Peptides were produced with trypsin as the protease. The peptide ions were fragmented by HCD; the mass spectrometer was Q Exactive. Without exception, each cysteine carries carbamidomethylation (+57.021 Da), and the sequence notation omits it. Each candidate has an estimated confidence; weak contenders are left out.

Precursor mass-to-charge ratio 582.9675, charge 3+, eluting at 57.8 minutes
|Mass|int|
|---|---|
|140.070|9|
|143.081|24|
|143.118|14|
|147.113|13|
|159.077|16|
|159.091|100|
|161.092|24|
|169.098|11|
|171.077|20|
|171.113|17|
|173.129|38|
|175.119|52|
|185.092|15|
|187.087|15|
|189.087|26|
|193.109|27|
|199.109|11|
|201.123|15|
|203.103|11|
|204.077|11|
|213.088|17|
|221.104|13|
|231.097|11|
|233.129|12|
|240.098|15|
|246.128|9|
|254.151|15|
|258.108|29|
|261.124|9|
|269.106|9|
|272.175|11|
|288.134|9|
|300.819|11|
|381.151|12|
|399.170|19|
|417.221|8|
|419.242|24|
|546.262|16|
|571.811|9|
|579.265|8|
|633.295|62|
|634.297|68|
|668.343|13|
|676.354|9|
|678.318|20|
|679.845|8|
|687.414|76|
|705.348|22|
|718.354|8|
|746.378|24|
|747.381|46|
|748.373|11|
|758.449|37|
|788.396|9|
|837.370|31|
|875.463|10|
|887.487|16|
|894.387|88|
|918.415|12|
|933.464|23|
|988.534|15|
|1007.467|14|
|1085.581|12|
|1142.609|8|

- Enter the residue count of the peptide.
  Residues: 17.

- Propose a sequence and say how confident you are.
  STSIDTGPTEAPSSLKR
Est. probability: 99%

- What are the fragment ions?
  a2 at 161.092, b2-H2O at 171.077, y1 at 175.119, b2 at 189.087, b3-H2O at 258.108, y11^2 at 571.811, y13^2 at 679.845, y6 at 687.414, y7 at 758.449, y8 at 887.487, y9 at 988.534, y10 at 1085.581, y11 at 1142.609

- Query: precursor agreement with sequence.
  Taking 582.9671 as the calculated m/z, the error equals +0.6 ppm.

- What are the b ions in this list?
  b2.

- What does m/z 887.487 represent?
  That peak, m/z 887.487, is y8: the last 8 residues (EAPSSLKR), charge 1+.

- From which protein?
  Intersectin-1 (Itsn1, Q9WVE9), residues 968 to 984.